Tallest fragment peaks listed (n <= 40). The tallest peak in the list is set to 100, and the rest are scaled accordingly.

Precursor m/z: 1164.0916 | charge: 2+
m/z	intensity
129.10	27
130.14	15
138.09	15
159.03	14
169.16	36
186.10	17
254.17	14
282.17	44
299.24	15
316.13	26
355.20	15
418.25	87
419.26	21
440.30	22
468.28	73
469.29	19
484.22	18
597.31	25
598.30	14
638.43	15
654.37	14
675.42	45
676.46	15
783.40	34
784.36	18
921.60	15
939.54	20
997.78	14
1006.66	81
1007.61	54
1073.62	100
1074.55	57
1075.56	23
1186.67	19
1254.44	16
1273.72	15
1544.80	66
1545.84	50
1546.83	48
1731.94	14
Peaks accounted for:
418.25,y4
675.42,y7
1073.62,y11
1186.67,y12
1273.72,y13
1544.80,y16
1006.66,y21++
316.13,b2
484.22,b4
597.31,b5
654.37,b6
783.40,b7
129.10,y1-H2O
997.78,y21-H2O++
939.54,a9
419.26,y4 iso1
676.46,y7 iso1
784.36,b7 iso1
1074.55,y11 iso1
1545.84,y16 iso1
First choice: WEPALGEPSSSIPTTVGSLPSSK
Confidence in the match: strong
Molecular formula: C103H163N25O36
Theoretical neutral mass: 2326.1693 Da
Backbone bonds with an ion: 10 of 22
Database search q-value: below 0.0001
Neutral mass: 2326.169 Da
Order not fixed by the main ion series: W1-E2, P3-A4, P8-S10, P13-V16, G17-L19, P20-K23

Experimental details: Sample source (organism): Mus musculus. Sample details: strain: Swiss; material: brain synaptic membrane fraction; time: postnatal day 15; extract: immunoprecipitation, on-bead tryptic digest. Digestion: trypsin. Which instrument and fragmentation? Orbitrap Fusion Lumos and HCD. MS2 resolution: low (0.5 m/z tolerance).